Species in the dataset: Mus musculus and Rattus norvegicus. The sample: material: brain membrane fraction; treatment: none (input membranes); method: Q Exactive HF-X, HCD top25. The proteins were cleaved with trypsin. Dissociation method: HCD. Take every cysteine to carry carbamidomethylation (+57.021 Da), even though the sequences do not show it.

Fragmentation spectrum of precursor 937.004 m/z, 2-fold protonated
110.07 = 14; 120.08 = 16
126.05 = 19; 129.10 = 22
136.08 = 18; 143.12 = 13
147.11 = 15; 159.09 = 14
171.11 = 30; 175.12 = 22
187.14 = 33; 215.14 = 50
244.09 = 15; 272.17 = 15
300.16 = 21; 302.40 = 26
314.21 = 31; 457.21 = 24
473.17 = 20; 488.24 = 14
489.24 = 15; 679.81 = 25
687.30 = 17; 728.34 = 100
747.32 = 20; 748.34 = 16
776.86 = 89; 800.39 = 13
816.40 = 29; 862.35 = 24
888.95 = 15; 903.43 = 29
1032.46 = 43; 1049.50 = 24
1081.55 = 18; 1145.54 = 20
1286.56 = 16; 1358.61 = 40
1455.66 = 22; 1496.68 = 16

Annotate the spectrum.
147.11 [y1 +K], 457.21 [y3 +M[Oxidation]Y], 816.40 [y6 +PYV], 903.43 [y7 +S], 1032.46 [y8 +E], 1145.54 [y9 +L], 215.14 [b2 +TI], 314.21 [b3 +V], 129.10 [y1-H2O], 1081.55 [y9-CH4SO], 187.14 [a2], 136.08 [immonium Y]

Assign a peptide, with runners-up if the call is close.
TIVVTTILESPYVM[Oxidation]YK
How sure: 0.99
Probably mixed in: GGEPDMETLILTPPPGTAGLDEEGEAGR [z=3] - 175.12 [y1], 244.09 [b3], 489.24 [y5], 747.32 [y7], 862.35 [y8], 1358.61 [y14], 1455.66 [y15]